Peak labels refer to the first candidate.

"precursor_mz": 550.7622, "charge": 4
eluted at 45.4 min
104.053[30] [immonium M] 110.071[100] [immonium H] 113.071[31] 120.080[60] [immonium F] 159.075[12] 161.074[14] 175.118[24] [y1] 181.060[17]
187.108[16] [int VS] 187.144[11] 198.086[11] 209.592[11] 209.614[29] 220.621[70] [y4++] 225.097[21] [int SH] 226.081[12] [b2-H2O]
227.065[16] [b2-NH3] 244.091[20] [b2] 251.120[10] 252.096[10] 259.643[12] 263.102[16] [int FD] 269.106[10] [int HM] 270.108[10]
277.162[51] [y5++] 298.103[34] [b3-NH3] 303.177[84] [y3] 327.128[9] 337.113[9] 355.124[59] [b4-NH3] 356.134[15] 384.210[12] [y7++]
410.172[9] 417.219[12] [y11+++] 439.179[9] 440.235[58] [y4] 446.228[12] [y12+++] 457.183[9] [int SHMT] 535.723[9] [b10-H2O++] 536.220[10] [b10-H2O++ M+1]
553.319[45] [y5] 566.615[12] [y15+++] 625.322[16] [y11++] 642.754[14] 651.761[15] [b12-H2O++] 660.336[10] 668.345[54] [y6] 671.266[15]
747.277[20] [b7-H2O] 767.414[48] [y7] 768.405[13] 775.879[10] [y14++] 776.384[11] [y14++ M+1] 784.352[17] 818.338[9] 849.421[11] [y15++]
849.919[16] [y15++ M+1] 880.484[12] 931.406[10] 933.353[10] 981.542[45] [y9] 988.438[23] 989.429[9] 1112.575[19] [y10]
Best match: QDAGMFDVSHMTIVDLHGAR, confident, 99%
Share of listed intensity explained: 74%

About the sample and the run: Protein digestion was performed with trypsin. The measurements were made on Q Exactive HF.